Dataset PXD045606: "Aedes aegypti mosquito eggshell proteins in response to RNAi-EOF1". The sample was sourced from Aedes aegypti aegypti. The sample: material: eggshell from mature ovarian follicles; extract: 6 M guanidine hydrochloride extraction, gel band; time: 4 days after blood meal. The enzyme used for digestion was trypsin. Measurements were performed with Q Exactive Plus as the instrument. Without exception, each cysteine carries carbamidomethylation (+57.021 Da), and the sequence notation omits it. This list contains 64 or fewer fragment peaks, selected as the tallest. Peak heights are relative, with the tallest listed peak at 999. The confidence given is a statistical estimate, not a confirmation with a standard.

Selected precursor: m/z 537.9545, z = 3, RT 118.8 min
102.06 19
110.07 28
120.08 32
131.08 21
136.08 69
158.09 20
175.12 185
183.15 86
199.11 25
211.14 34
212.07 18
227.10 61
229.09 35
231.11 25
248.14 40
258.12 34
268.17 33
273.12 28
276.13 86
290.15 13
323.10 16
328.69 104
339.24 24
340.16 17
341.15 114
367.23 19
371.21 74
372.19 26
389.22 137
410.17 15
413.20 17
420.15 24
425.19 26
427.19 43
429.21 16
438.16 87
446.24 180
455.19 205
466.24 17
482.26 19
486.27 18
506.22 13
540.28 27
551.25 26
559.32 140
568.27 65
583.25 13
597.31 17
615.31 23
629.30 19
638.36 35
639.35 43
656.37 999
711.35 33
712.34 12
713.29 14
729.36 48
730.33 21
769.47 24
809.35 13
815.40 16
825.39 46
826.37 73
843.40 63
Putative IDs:
1) QFIPENNLPLGVDR | confident
Precursor mass error: +0.0 ppm | Backbone bonds with an ion: 11 of 13 | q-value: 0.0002
Fragment assignments: 102.06 (imm(E)), 120.08 (imm(F)), 158.09 (y1-NH3), 175.12 (y1), 183.15 (int IP-CO), 199.11 (int PE-CO), 211.14 (int IP), 227.10 (int PE), 229.09 (int NN), 248.14 (a2), 258.12 (b2-H2O), 268.17 (int PLG), 273.12 (y2-NH3), 276.13 (b2), 290.15 (y2), 328.69 (y6²⁺), 341.15 (int PEN), 367.23 (int PLGV), 371.21 (b3-H2O), 372.19 (b3-NH3), 389.22 (b3), 429.21 (y4-NH3), 446.24 (y4), 455.19 (int PENN), 482.26 (int PLGVD), 486.27 (b4), 559.32 (y5), 568.27 (int PENNL), 597.31 (b5-H2O), 615.31 (b5), 638.36 (y6-H2O), 639.35 (y6-NH3), 656.37 (y6), 711.35 (b6-H2O), 729.36 (b6), 815.40 (a7), 825.39 (b7-H2O), 826.37 (b7-NH3), 843.40 (b7)